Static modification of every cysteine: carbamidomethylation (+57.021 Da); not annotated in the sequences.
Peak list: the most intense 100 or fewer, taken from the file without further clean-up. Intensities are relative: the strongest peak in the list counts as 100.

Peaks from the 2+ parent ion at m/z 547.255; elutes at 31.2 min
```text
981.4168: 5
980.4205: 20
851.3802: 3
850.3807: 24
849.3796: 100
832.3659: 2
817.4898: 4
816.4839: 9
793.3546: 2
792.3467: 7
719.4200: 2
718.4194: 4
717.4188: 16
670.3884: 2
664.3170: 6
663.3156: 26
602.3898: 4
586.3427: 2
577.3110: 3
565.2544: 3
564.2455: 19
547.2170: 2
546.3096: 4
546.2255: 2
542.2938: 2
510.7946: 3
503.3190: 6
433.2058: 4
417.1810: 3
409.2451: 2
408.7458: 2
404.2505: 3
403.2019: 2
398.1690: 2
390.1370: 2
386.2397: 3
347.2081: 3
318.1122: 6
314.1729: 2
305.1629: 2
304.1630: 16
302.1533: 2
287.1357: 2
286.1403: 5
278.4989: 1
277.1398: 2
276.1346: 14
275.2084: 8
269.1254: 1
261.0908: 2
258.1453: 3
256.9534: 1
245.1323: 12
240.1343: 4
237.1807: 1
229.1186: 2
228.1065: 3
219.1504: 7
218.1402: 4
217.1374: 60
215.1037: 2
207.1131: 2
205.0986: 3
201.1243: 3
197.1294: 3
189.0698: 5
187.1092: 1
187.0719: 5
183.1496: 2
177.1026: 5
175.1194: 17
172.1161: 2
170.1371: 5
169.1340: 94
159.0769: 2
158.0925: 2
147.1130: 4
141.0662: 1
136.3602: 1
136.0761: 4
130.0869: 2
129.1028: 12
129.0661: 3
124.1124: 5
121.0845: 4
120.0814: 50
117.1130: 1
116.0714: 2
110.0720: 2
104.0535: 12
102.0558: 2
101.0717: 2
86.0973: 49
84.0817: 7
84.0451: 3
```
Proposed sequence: LMGEVMEER
Chance of being right: 0.99
Alternative assignments: -
Theoretical neutral mass: 1092.4944 Da
Share of listed intensity explained: 54%
Order taken from the database: none
Annotated peaks: 84.05 imm E-H2O, 86.10 imm L/I, 102.06 imm E, 104.05 imm M, 158.09 y(1)-NH3, 159.08 internal-GE-CO, 175.12 y(1), 187.07 internal-GE, 189.07 internal-MG, 201.12 internal-EV-CO, 217.14 a(2), 218.14 a(2) M+1, 229.12 internal-EV, 245.13 b(2), 261.09 internal-ME, 286.14 internal-GEV, 287.14 y(2)-NH3, 302.15 b(3), 304.16 y(2), 305.16 y(2) M+1, 318.11 internal-MGE, 390.14 internal-MEE, 417.18 internal-MGEV, 433.21 y(3), 564.25 y(4), 565.25 y(4) M+1, 663.32 y(5), 664.32 y(5) M+1, 849.38 y(7), 850.38 y(7) M+1, 851.38 y(7) M+2, 980.42 y(8), 981.42 y(8) M+1

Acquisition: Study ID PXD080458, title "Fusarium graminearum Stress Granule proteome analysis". Sample origin: Fusarium graminearum. Experimental condition: extract: stress granule-enriched fraction. Digest: trypsin. Measured on Q Exactive.